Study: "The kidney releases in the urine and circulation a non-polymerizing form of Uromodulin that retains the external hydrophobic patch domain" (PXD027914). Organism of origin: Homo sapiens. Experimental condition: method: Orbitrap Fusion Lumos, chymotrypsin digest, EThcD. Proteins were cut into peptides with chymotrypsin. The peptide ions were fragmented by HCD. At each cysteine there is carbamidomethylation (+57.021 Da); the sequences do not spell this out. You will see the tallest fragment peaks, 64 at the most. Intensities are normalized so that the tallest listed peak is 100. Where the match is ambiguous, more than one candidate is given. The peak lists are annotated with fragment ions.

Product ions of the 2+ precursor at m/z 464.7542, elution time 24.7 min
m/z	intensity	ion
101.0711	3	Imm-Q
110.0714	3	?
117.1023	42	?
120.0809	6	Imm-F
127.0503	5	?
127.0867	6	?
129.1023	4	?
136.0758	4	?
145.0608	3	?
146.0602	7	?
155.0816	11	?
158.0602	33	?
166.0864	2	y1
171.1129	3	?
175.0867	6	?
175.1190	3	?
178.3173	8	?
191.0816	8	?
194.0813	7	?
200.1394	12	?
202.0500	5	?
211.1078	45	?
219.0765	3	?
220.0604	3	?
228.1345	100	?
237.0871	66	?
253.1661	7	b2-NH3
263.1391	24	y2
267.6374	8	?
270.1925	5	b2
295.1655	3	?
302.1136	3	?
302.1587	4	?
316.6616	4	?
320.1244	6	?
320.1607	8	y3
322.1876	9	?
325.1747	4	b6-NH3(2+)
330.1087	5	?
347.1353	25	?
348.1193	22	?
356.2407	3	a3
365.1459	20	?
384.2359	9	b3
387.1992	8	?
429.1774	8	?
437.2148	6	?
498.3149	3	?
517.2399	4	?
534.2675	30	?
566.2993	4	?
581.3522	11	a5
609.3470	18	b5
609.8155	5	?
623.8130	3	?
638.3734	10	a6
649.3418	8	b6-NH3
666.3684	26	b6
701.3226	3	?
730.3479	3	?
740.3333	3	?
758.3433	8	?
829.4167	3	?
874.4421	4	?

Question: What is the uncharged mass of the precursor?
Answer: 927.494 Da, which is the difference m/z − 1.00728 multiplied by 2.

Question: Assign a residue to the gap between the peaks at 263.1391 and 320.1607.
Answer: The gap amounts to 57.0216; the matching residue is glycine (G) at residue mass 57.0215.

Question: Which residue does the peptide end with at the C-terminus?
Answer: Phenylalanine, i.e. F.

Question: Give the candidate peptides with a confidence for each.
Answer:
1. LRNPQGPF | almost certain, 99%

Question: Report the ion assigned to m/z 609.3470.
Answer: For m/z 609.3470, the assignment is b5: the first 5 residues (LRNPQ), charge 1+.

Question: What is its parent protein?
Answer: IgGFc-binding protein (FCGBP, Q9Y6R7), residues 5053 to 5060.